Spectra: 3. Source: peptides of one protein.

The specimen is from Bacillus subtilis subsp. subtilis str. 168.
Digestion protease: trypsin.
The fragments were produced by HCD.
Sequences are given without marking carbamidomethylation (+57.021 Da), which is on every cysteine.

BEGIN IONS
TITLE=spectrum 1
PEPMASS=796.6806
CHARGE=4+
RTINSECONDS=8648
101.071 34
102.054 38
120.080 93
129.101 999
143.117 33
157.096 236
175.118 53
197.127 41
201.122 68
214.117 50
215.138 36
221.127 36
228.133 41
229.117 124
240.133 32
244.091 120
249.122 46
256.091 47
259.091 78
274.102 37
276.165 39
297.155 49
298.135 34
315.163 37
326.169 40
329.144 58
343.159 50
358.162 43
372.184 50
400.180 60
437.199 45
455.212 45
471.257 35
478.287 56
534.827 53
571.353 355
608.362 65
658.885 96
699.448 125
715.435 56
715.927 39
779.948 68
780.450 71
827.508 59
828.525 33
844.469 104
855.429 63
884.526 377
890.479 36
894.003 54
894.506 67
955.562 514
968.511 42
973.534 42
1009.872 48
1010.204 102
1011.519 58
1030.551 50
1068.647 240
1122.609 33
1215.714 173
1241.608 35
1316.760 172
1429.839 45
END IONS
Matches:
  GVGDAVQNAKAIDSAVEELTFIAGQKPVVTR - 0.99
Fragment matches:
  101.071 immonium Q
  102.054 immonium E
  120.080 immonium F
  129.101 a2
  157.096 b2
  175.118 y1
  197.127 int. PV
  201.122 int. VT
  214.117 b3
  215.138 int. LT
  221.127 int. TF-CO
  228.133 int. VQ
  229.117 int. ID
  244.091 int. GDA
  249.122 int. TF
  256.091 int. DSA-H2O
  259.091 int. EE
  274.102 int. DSA
  276.165 y2
  329.144 b4
  343.159 int. VGDA
  358.162 int. VEE
  372.184 a5
  400.180 b5
  478.287 y9(2+)
  534.827 y10(2+)
  571.353 y5
  608.362 y11(2+)
  658.885 y12(2+)
  699.448 y6
  779.948 y14(2+)
  780.450 y14(2+) M+1
  827.508 y7
  844.469 y15(2+)
  884.526 y8
  894.003 y16(2+)
  894.506 y16(2+) M+1
  955.562 y9
  1009.872 y29(3+)
  1010.204 y29(3+) M+1
  1011.519 b11
  1030.551 y19(2+)
  1068.647 y10
  1122.609 y21(2+)
  1215.714 y11
  1316.760 y12
  1429.839 y13

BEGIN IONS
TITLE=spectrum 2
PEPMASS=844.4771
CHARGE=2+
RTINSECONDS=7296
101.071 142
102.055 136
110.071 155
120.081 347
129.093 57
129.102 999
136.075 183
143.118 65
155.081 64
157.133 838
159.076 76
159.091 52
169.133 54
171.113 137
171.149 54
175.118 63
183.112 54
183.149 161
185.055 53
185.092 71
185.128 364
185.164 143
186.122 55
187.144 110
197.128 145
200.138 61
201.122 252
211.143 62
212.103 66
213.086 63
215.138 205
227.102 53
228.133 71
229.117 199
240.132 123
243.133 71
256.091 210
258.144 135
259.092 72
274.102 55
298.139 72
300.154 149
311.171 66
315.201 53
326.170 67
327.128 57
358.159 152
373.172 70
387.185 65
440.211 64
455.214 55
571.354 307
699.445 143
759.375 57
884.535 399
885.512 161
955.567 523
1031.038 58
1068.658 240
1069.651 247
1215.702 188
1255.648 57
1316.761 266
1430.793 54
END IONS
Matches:
  EELTFIAGQKPVVTR - 0.90
Fragment matches:
  101.071 immonium Q
  102.055 a1
  120.081 immonium F
  175.118 y1
  259.092 b2
  455.214 b4-H2O
  571.354 y5
  699.445 y6
  884.535 y8
  955.567 y9
  1068.658 y10
  1215.702 y11
  1316.761 y12

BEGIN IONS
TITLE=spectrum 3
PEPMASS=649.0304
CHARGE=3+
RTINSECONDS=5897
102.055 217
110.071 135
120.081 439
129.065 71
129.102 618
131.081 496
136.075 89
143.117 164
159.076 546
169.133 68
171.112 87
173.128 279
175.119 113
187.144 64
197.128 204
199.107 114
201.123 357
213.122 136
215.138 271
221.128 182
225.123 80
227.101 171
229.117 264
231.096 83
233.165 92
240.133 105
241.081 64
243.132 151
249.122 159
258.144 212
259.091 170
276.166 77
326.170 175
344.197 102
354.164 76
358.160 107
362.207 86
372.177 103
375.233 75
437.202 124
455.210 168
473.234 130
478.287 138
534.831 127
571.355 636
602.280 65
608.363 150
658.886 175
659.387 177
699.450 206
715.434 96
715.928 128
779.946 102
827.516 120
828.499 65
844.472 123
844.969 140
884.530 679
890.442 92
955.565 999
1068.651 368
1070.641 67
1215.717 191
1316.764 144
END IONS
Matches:
  SAVEELTFIAGQKPVVTR - 0.99
Fragment matches:
  102.055 immonium E
  120.081 immonium F
  129.065 int. AG
  131.081 a2
  143.117 int. AV-CO
  159.076 b2
  169.133 int. PV-CO
  171.112 int. AV
  173.128 int. VT-CO
  175.119 y1
  187.144 int. LT-CO
  197.128 int. PV
  201.123 int. VT
  215.138 int. LT
  221.128 int. TF-CO
  225.123 int. EL-H2O
  229.117 int. VE
  231.096 int. EE-CO
  240.133 b3-H2O
  241.081 int. EE-H2O
  243.132 int. EL
  249.122 int. TF
  258.144 b3
  259.091 int. EE
  276.166 y2
  344.197 int. LTF-H2O
  354.164 int. EEL-H2O
  358.160 int. VEE
  362.207 int. LTF
  372.177 int. EEL
  375.233 y3
  478.287 y9(2+)
  534.831 y10(2+)
  571.355 y5
  608.363 y11(2+)
  658.886 y12(2+)
  659.387 y12(2+) M+1
  699.450 y6
  715.434 y13(2+)
  779.946 y14(2+)
  827.516 y7
  844.472 y15(2+)
  844.969 y15(2+) M+1
  884.530 y8
  955.565 y9
  1068.651 y10
  1215.717 y11
  1316.764 y12

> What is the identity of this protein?
Large ribosomal subunit protein uL5 (rplE, P12877).

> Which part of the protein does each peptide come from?
GVGDAVQNAKAIDSAVEELTFIAGQKPVVTR (39-69), SAVEELTFIAGQKPVVTR (52-69), EELTFIAGQKPVVTR (55-69).

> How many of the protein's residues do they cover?
17% (31 of 179 residues).